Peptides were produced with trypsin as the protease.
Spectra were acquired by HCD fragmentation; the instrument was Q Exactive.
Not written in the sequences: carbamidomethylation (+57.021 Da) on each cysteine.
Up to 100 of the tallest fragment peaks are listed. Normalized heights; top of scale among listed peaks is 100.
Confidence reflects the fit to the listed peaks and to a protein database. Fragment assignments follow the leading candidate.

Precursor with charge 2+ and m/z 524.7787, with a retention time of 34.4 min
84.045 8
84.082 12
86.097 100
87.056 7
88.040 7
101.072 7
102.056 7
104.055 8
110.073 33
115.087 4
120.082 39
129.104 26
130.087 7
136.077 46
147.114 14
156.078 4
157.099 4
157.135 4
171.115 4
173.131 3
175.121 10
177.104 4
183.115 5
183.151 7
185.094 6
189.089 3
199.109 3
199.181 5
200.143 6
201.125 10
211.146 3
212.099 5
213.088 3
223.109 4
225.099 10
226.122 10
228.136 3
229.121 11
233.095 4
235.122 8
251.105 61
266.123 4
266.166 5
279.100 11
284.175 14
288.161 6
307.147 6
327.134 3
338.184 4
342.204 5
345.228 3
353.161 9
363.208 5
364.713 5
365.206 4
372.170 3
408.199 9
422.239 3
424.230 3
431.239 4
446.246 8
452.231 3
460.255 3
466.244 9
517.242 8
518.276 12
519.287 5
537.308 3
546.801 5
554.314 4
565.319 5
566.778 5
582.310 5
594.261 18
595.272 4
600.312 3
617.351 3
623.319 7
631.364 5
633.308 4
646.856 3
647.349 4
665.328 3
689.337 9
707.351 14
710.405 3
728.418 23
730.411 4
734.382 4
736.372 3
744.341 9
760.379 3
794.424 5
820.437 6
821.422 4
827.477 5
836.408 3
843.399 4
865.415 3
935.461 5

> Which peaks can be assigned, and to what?
147.114 = y1 | 307.147 = y2 | 408.199 = y3 | 594.261 = y5 | 707.351 = y6 | 820.437 = y7 | 935.461 = y8 | 229.121 = b2 | 342.204 = b3 | 129.104 = y1-18 | 130.087 = y1-17 | 689.337 = y6-18 | 201.125 = a2 | 84.045 = imm(E-18) | 84.082 = imm(K-17) | 86.097 = imm(L/I) | 88.040 = imm(D) | 102.056 = imm(E)

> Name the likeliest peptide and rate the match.
1. LDILGETCK [99%]

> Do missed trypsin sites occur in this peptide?
The peptide contains none.

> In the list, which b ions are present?
b2 and b3.

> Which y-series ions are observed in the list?
y1, y2, y3, y5, y6, y7 and y8.